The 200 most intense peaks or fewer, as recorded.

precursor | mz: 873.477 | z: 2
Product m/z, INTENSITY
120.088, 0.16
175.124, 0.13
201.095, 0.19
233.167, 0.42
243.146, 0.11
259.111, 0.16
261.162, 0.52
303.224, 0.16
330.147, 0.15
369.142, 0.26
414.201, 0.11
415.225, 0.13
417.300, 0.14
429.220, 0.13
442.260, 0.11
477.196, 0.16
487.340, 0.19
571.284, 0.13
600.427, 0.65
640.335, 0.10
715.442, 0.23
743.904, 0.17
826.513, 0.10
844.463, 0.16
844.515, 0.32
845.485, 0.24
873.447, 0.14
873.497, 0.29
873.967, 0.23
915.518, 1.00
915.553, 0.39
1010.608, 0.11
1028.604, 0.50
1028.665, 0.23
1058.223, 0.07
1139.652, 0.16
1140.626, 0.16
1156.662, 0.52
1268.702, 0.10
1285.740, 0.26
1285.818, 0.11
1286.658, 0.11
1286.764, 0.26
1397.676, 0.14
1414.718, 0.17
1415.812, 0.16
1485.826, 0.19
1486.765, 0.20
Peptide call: LFAEEQLAEDLALKR
ID confidence: 99%
Modifications: none
Formula: C78H128N20O25
Calculated monoisotopic mass: 1744.9359 Da
Explained intensity: 58%
Backbone bonds with an ion: 12 of 14
Measured neutral mass: 1744.939 Da
Marked peaks: 915.518 y8, 600.427 y5, 261.162 b2, 1156.662 y10, 1028.604 y9, 233.167 a2, 1285.740 y11, 1286.764 y11+i, 715.442 y6, 1485.826 y13, 487.340 y4, 1414.718 y12, 303.224 y2, 477.196 int FAEE, 844.463 y7, 1139.652 y10-17, 1397.676 y12-17, 175.124 y1, 1010.608 y9-18, 243.146 b2-18, 1268.702 y11-17, 826.513 y7-18

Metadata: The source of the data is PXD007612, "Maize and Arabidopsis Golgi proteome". The study's record names Arabidopsis thaliana and Zea mays. The protein sample was treated with trypsin for digestion. These spectra were measured on TripleTOF 5600.